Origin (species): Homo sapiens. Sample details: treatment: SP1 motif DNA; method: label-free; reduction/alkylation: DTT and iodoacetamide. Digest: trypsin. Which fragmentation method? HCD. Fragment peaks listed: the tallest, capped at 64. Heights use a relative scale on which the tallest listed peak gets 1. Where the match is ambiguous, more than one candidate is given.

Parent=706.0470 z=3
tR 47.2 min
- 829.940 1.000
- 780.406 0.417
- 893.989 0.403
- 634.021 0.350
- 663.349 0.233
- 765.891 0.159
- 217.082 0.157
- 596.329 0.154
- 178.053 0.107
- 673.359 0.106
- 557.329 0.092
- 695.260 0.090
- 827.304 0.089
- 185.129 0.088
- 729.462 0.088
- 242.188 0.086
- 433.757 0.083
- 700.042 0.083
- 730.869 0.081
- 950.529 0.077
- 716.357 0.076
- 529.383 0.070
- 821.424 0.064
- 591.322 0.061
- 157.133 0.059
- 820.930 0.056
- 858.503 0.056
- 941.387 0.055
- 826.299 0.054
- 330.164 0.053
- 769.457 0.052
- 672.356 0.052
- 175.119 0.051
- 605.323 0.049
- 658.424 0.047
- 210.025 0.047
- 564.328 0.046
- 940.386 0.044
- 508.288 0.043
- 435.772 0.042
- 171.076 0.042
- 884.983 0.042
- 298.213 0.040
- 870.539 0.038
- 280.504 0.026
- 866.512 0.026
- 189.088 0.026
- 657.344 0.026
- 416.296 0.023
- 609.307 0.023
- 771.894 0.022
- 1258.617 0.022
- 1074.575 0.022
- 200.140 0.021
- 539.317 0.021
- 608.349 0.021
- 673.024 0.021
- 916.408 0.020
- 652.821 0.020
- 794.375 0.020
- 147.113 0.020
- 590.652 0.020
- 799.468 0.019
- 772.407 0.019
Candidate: TDIKVVDRDSEEAEIIRK 99%
PTMs: none; Explained intensity: 65%; Backbone bonds with an ion: 13 of 17; Organism: Homo sapiens; Neutral mass: 2115.119 Da
Peaks accounted for:
- 829.940: y14(2+)
- 780.406: y13(2+)
- 893.989: y15(2+)
- 634.021: y16(3+)
- 217.082: b2
- 596.329: y15(3+)
- 673.359: y11(2+)
- 557.329: b5
- 729.462: y6
- 242.188: internal IK
- 700.042: precursor-H2O(3+)
- 730.869: y12(2+)
- 950.529: y16(2+)
- 529.383: y4
- 821.424: y14-NH3(2+)
- 820.930: y14-H2O(2+)
- 858.503: y7
- 330.164: b3
- 658.424: y5
- 884.983: y15-H2O(2+)
- 189.088: a2
- 416.296: y3
- 771.894: y13-NH3(2+)
- 1258.617: b11
- 1074.575: y9
- 200.140: y3-NH3(2+)
- 539.317: b5-H2O
- 794.375: b14(2+)
- 147.113: y1